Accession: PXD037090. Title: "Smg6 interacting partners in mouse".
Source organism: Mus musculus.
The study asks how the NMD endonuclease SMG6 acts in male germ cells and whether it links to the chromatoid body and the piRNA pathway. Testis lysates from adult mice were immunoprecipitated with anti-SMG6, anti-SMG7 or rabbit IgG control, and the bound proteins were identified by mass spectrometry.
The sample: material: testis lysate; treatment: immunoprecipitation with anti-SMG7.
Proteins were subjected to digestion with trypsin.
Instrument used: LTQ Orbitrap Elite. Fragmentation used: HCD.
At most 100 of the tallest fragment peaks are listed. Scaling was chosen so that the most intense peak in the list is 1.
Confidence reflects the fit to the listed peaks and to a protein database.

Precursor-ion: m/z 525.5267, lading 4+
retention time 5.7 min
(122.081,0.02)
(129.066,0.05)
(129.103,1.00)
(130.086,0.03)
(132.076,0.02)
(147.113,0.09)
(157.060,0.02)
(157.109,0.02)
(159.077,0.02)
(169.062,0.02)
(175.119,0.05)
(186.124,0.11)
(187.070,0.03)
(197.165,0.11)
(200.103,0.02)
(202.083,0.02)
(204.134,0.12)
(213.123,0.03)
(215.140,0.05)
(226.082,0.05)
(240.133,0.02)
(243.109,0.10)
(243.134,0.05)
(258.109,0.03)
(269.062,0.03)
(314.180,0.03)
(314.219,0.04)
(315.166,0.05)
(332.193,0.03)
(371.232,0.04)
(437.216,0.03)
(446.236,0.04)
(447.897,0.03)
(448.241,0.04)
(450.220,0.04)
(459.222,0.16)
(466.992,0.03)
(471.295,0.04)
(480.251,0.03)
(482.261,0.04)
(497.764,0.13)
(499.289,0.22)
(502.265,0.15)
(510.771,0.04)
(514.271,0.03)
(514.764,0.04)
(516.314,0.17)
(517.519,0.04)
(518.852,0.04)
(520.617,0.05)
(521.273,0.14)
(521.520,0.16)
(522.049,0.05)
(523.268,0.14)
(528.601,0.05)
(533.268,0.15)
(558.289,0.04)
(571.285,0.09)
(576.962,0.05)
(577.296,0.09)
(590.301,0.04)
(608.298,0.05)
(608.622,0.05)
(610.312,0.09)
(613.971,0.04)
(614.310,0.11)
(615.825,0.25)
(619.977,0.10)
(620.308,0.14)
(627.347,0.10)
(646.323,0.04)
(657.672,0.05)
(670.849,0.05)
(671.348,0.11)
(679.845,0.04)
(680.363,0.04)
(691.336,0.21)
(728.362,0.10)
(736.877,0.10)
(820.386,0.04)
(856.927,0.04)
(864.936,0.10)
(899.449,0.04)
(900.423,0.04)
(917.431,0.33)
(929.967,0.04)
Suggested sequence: KIEGAQNQGKKPEGTSNQGK (prob. 99%)
Elemental formula: C86H147N29O32
Error: +0.5 ppm
Bond coverage: 16 of 19
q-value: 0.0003
Source protein: Ribosome-binding protein 1 (Rrbp1, Q99PL5)
Stretches of unproven order: G4-A5, G9-K10, G14-T15
Matched peaks:
y1-H2O	129.10
y9	917.43
y12^2	615.83
b5	499.29
y7	691.34
y9^2	459.22
prec-NH3^4 13C	521.52
y5	533.27
prec-NH3^4	521.27
y18^3 13C	620.31
y10^2	523.27
y2	204.13
y2-H2O	186.12
y13-NH3^2	671.35
y17^2	864.94
y14^2	736.88
b6	627.35
y18^3	619.98
internal QN	243.11
y14-NH3^2	728.36
b6-NH3	610.31
y1	147.11
y17^3 13C	577.30
y19^3	657.67
y17^3	576.96
y13-H2O^2	670.85
y3-NH3	315.17
internal GA	129.07
internal IE	243.13
internal IE-CO	215.14
b5-NH3	482.26
y8	820.39
y13^2	679.85
y4	446.24
b3	371.23
internal GKK	314.22
a5	471.30
y9-H2O^2	450.22
y10-H2O^2	514.27
y1-NH3	130.09
y3	332.19
b6^2	314.18
internal EGA	258.11
internal EG	187.07
internal AQ	200.10
internal SN	202.08
internal EG-H2O	169.06
internal GT	159.08